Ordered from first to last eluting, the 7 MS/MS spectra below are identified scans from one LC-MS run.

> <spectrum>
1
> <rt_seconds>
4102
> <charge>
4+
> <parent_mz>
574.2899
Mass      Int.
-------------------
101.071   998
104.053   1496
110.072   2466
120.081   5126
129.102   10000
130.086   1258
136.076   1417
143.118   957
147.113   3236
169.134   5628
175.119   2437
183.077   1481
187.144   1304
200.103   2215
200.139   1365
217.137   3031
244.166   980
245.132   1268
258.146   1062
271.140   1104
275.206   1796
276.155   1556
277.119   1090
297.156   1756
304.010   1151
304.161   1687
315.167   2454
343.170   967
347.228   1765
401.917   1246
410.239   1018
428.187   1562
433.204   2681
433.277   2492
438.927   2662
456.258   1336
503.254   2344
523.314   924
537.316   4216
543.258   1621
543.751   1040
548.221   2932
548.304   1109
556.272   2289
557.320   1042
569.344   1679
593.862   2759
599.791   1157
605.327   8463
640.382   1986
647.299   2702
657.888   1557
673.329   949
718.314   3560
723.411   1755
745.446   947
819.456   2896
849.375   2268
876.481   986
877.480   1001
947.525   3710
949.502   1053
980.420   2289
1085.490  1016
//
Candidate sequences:
* LMETHKDTEIFETLGDSAKK as its M+1 isotope - almost certain
Mods: none; Backbone bonds with an ion: 10 of 19; From protein: Fungal lipase-like domain-containing protein (HCBAA847_1570, A0AAI8MNJ7); Neutral mass: 2293.130 Da (M+1 peak)
Matched peaks:
129.102: y1-H2O
605.327: y6
120.081: immonium F
147.113: y1
217.137: a2
819.456: y8
433.277: y4
110.072: immonium H
275.206: y2
543.258: b9(2+)
104.053: immonium M
245.132: b2
130.086: y1-NH3
599.791: b10(2+)
548.304: y5
410.239: y8(2+)
1085.490: b9
673.329: b11(2+)

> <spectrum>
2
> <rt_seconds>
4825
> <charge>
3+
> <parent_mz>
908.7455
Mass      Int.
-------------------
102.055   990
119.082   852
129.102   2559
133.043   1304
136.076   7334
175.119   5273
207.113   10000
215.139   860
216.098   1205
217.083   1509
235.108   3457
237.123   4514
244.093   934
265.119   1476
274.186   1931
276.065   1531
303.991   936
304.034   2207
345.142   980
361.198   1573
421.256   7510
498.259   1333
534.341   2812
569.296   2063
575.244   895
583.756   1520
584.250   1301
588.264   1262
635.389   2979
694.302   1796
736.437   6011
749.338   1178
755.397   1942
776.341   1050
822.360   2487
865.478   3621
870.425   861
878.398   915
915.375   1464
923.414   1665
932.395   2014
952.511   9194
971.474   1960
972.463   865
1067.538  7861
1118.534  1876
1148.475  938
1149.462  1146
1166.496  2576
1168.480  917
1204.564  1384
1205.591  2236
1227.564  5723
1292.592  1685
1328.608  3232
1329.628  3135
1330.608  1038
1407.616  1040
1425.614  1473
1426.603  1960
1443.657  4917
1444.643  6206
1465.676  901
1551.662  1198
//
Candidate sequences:
* AYSDKEQTNEIDTC(+57.02)DSETTIFVR as its M+2 isotope - almost certain
Mods: carbamidomethylation on C14; Backbone bonds with an ion: 17 of 22; Neutral mass: 2723.215 Da (M+2 peak)
Matched peaks:
207.113: a2
952.511: y8
1067.538: y9
421.256: y3
136.076: immonium Y
736.437: y6
1227.564: y10
175.119: y1
1443.657: y12
865.478: y7
235.108: b2
1328.608: y11
635.389: y5
534.341: y4
1166.496: b10
822.360: b7
1426.603: y12-NH3
274.186: y2
694.302: b6
923.414: b8
276.065: int(C(+57.02)D)
583.756: b10(2+)
217.083: int(DT)
133.043: immonium C(cam)
216.098: int(TN)
1149.462: b10-NH3
102.055: immonium E
345.142: int(TNE)
1148.475: b10-H2O
244.093: int(NE)
575.244: b10-NH3(2+)
215.139: int(TI)

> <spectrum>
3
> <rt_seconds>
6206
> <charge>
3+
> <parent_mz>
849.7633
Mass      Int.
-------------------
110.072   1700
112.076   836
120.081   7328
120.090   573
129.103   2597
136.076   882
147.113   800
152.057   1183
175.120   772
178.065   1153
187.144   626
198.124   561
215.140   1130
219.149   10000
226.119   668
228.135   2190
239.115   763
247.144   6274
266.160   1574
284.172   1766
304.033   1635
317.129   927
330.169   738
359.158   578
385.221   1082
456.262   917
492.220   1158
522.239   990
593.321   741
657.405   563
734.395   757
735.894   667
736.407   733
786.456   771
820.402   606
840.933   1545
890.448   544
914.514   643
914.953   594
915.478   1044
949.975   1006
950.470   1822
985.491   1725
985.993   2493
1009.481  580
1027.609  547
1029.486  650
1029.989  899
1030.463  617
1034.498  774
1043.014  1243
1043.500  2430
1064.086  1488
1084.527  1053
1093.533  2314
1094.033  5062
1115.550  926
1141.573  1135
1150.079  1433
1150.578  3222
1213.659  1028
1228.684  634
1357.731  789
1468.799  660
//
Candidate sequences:
* FVITDAAMNDLMRPTLYHATHK as its M+2 isotope - almost certain
Mods: none; Backbone bonds with an ion: 11 of 21; From protein: Diaminopimelate decarboxylase (lysA, A0AAI8MMP0); Neutral mass: 2546.268 Da (M+2 peak)
Matched peaks:
219.149: a2
120.081: immonium F
247.144: b2
1094.033: y19(2+) isotope
1150.578: y20(2+) isotope
129.103: y1-H2O
985.993: y17(2+) isotope
1093.533: y19(2+)
950.470: y16(2+) isotope
284.172: y2
985.491: y17(2+)
110.072: immonium H
266.160: y2-H2O
1150.079: y20(2+)
1043.014: y18(2+)
1141.573: y20-NH3(2+)
215.140: int(IT)
385.221: y3
1084.527: y19-H2O(2+)
949.975: y16(2+)
317.129: int(AMN)
456.262: y4
136.076: immonium Y
147.113: y1
1034.498: y18-NH3(2+)
239.115: int(TH)
734.395: y12(2+)
593.321: y5
330.169: int(ITD)
187.144: int(IT-CO)
359.158: int(TDAA)

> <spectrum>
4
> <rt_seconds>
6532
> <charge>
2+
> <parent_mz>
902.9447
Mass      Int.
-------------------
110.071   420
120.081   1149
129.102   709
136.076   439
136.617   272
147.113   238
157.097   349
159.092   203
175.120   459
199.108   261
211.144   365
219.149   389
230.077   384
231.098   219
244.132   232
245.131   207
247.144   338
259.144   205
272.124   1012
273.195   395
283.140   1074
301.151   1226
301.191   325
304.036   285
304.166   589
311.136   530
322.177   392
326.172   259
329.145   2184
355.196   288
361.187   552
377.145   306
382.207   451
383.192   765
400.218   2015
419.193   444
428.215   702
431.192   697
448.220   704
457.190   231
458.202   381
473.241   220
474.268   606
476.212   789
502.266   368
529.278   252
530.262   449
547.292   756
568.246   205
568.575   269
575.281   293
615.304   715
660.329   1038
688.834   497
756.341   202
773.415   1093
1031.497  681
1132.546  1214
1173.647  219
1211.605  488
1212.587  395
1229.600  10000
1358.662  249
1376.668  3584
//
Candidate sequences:
* VGN(+0.98)GVFPTEELGEIGER as its M+1 isotope - highly likely
Mods: deamidation on N3; Backbone bonds with an ion: 13 of 16; From protein: Adenylosuccinate synthetase (purA, A0AAI8MQT1); Neutral mass: 1803.875 Da (M+1 peak)
Matched peaks:
1229.600: y11
1376.668: y12
329.145: b4
400.218: a5
301.151: a4
1132.546: y10
120.081: immonium F
773.415: y7
660.329: y6
272.124: b3
615.304: y11(2+)
129.102: a2
428.215: b5
1031.497: y9
474.268: y4
304.166: y2
361.187: y3
311.136: b4-H2O
688.834: y12(2+)
1211.605: y11-H2O
175.120: y1
419.193: int(N(+0.98)GVF)
1212.587: y11-NH3
219.149: int(VF-CO)
230.077: int(GN(+0.98)G)
157.097: b2
247.144: int(VF)
575.281: b6
199.108: int(PT)
1358.662: y12-H2O
244.132: a3
457.190: int(PTEE)
231.098: int(TE)
245.131: int(FP)

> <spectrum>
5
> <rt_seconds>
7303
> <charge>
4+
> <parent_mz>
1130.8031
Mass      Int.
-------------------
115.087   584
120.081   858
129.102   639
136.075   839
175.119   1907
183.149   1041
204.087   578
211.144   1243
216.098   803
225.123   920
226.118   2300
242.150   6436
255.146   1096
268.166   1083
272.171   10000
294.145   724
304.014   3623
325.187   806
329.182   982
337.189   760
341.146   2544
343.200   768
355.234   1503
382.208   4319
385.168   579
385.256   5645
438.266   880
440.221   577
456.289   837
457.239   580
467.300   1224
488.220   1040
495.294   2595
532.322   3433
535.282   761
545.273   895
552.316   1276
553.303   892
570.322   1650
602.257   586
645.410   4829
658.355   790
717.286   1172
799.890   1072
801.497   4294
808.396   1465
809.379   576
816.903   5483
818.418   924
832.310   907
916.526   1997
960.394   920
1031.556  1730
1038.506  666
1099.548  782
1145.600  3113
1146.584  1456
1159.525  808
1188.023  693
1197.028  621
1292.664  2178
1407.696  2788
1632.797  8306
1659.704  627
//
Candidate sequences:
* IQLTNPATDNTMDNAEEKLEYPLGNIPQDFNDDGVLFIPR as its M+2 isotope - highly likely
Mods: none; Backbone bonds with an ion: 15 of 39; From protein: NADH dehydrogenase subunit M (nuoM, A0AAI8QGM4); Neutral mass: 4519.183 Da (M+2 peak)
Matched peaks:
272.171: y2
1632.797: y14
242.150: b2
385.256: y3
816.903: y14(2+)
645.410: y5
382.208: int(PLGN)
801.497: y7
532.322: y4
1145.600: y10
1407.696: y12
495.294: int(PLGNI)
341.146: int(PQD)
226.118: int(PQ)
1292.664: y11
916.526: y8
175.119: y1
1031.556: y9
570.322: b5
355.234: b3
808.396: y14-NH3(2+)
552.316: b5-H2O
211.144: int(PL)
717.286: int(PQDFND)
255.146: y2-NH3
268.166: int(PLG)
183.149: int(PL-CO)
329.182: int(LTN)
225.123: b2-NH3
553.303: b5-NH3
438.266: b4-H2O
120.081: immonium F
136.075: immonium Y
325.187: int(NIP)
216.098: int(TN)
343.200: int(QLT)
602.257: int(PQDFN)
457.239: int(QLTN)

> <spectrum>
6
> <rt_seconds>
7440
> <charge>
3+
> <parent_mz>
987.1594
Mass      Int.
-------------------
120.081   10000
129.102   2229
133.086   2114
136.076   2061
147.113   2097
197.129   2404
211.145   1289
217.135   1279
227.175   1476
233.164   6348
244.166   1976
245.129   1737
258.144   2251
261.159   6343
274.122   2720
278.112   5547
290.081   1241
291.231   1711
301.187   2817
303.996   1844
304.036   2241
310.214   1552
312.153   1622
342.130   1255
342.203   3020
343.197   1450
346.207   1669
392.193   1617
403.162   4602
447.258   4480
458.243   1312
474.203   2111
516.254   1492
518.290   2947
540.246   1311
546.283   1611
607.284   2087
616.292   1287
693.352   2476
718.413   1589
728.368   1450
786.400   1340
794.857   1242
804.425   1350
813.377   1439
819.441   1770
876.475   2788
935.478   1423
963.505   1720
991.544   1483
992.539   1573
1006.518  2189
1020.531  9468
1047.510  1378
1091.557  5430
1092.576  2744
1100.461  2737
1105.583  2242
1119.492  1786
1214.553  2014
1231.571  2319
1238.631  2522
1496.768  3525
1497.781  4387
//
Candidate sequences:
* IC(+57.02)EIASNQDSIILDFFAGSGTSLATAQK as its M+2 isotope - almost certain
Mods: carbamidomethylation on C2; Backbone bonds with an ion: 16 of 27; Neutral mass: 2958.456 Da (M+2 peak)
Matched peaks:
120.081: immonium F
1020.531: y11
1091.557: y12
403.162: b3
447.258: y4
342.203: int(ILD)
518.290: y5
876.475: y9
1100.461: b10-H2O
274.122: b2
1238.631: y13
693.352: y14(2+)
1231.571: b11
258.144: y2-NH3
129.102: y1-H2O
474.203: int(C(+57.02)EIA)
147.113: y1
1214.553: b11-NH3
819.441: y8
963.505: y10
346.207: y3
546.283: y12(2+)
718.413: y7
516.254: b4
227.175: int(II)
290.081: int(C(+57.02)E)

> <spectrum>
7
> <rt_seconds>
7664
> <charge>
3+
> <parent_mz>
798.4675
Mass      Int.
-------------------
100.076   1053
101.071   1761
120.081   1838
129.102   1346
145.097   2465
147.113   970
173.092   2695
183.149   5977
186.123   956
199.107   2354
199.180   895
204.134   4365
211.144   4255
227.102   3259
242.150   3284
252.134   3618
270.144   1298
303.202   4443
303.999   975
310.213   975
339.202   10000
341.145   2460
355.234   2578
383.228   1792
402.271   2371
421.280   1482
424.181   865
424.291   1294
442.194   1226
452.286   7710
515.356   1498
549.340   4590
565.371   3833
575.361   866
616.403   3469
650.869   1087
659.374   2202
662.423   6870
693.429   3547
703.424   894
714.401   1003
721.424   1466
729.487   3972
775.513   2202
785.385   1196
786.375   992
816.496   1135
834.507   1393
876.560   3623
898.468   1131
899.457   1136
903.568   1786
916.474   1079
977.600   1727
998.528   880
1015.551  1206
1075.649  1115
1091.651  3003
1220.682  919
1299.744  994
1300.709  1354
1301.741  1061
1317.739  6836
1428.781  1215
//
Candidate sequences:
* ATPLPIQIIQPENTFLTLVVGK as its M+1 isotope - almost certain
Mods: none; Backbone bonds with an ion: 17 of 21; Neutral mass: 2392.381 Da (M+1 peak)
Matched peaks:
339.202: int(PIQ)
452.286: int(LPIQ)
662.423: int(PLPIQI)
1317.739: y12
183.149: int(PL-CO)
549.340: int(PLPIQ)
303.202: y3
204.134: y2
211.144: int(PL)
729.487: y7
565.371: int(PIQII)
876.560: y8
252.134: b3-H2O
693.429: a7
616.403: y6
242.150: a3
227.102: int(PE)
1091.651: y10
173.092: b2
355.234: a4
145.097: a2
341.145: int(PEN)
402.271: y4
199.107: int(TP)
659.374: y12(2+)
120.081: immonium F
383.228: b4
101.071: immonium Q
977.600: y9
515.356: y5
421.280: int(PLPI)
721.424: b7
834.507: b8
1300.709: y12-NH3
129.102: y1-H2O
270.144: b3
442.194: int(PENT)
1428.781: y13-NH3
816.496: b8-H2O
1075.649: b10
1301.741: b12
714.401: y13-H2O(2+)
147.113: y1
186.123: y2-H2O
1220.682: y11
575.361: b6-H2O

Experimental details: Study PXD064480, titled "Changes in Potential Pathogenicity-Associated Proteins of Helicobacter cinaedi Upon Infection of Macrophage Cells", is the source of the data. Taxonomy: Helicobacter cinaedi CCUG 18818 = ATCC BAA-847. Experimental condition: strain: ATCC BAA-847. Digestion enzyme: trypsin. The data come from Q Exactive HF.